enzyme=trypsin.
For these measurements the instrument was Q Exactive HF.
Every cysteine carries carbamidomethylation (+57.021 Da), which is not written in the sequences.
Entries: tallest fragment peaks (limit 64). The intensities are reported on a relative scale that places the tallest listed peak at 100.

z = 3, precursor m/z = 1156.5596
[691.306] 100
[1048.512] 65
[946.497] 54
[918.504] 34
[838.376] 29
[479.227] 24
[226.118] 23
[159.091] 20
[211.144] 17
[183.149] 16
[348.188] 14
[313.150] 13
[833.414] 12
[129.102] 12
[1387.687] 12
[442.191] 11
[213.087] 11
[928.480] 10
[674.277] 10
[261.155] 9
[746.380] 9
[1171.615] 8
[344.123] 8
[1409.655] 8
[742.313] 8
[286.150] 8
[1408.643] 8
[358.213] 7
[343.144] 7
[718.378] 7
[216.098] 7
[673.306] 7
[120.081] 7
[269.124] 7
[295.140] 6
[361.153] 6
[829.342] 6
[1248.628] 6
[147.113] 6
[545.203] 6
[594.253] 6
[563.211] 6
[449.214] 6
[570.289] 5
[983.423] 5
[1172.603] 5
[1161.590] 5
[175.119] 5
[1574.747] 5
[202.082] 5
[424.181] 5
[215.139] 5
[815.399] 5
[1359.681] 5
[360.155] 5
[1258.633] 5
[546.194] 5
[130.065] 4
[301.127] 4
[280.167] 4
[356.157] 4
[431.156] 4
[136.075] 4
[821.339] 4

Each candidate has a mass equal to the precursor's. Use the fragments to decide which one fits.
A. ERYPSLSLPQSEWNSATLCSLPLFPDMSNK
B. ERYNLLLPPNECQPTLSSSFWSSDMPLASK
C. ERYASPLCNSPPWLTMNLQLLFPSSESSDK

A, i.e. ERYPSLSLPQSEWNSATLCSLPLFPDMSNK. Looking at matched b and y ions, we get 18 for A, 3 for B and 5 for C.

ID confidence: near certain
What each peak is:
120.081: imm. F
129.102: y1-H2O
136.075: imm. Y
147.113: y1
159.091: imm. W
183.149: internal LP-CO
202.082: internal NS
211.144: internal LP
213.087: internal PD
215.139: internal TL
216.098: internal QS
226.118: internal PQ
261.155: y2
269.124: b2-NH3
286.150: b2
295.140: internal PQS-H2O
301.127: internal WN
313.150: internal PQS
343.144: internal LCS-H2O
348.188: y3
358.213: internal PLF
360.155: internal FPD
361.153: internal LCS
431.156: internal PDMS
442.191: internal PQSE
449.214: b3
479.227: y4
545.203: internal PDMSN
570.289: internal PLFPD
594.253: y5
674.277: y6-NH3
691.306: y6
742.313: internal PQSEWN
746.380: b6
815.399: b7-H2O
833.414: b7
838.376: y7
918.504: a8
928.480: b8-H2O
946.497: b8
1048.512: y9
1161.590: y10
1171.615: b10
1248.628: y11
1258.633: b11
1359.681: a12
1387.687: b12